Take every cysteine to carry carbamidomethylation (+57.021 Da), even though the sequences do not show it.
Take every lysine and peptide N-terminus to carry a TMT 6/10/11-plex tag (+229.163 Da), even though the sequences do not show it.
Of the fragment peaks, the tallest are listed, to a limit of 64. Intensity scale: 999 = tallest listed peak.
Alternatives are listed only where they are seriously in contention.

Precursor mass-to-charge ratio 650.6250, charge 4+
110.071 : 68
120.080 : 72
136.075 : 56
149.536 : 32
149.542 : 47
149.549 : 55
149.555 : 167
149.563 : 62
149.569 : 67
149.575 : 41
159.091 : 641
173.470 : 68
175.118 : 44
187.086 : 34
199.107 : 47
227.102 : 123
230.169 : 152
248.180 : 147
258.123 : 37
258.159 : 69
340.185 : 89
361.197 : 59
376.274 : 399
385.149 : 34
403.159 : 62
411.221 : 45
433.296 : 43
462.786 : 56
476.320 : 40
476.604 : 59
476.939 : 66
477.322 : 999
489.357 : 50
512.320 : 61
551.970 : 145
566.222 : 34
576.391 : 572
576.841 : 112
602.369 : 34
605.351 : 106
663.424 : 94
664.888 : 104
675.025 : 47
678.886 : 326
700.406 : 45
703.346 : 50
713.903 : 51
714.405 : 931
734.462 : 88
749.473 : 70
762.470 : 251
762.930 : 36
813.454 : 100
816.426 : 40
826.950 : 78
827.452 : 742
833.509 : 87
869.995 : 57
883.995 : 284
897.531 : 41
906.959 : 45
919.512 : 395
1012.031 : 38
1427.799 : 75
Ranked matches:
1. EKAHVEGFAPELAWVTK [confident, 99%]
Share of listed intensity explained: 76%
Bond coverage: 13 of 16
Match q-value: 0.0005
Source protein: proline--tRNA ligase (CTHT_0036140, G0S7A3)
Protein positions: 115-131
Neutral mass: 2598.471 Da
Order taken from the database: E1-H4
Assignments: 110.07 (immonium H), 120.08 (immonium F), 159.09 (immonium W), 199.11 (internal PE-CO), 227.10 (internal PE), 230.17 (whole tag), 258.12 (internal AW), 340.19 (internal PEL), 376.27 (y1), 411.22 (internal APEL), 462.79 (b4 2+), 476.60 (b9 3+), 476.94 (b9 3+ iso1), 477.32 (y2), 512.32 (b5 2+), 551.97 (b11 3+), 576.39 (y3), 576.84 (b6 2+), 605.35 (b7 2+), 678.89 (b8 2+), 714.41 (b9 2+), 762.47 (y4), 762.93 (b10 2+), 827.45 (b11 2+), 833.51 (y5), 884.00 (b12 2+), 919.51 (b13 2+), 1427.80 (b9)

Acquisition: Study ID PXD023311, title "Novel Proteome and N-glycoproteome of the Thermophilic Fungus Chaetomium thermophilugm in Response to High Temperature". Origin (species): Thermochaetoides thermophila. Recorded for this sample: strain: CGMCC 3.17990; material: mycelium; medium: CCM medium; time: 3 days growth; temperature: 30, 50 and 55 °C mixed in one TMT set; fraction: 8. Enzyme used for proteolysis: trypsin. Instrument: Q Exactive Plus (fragmentation by HCD).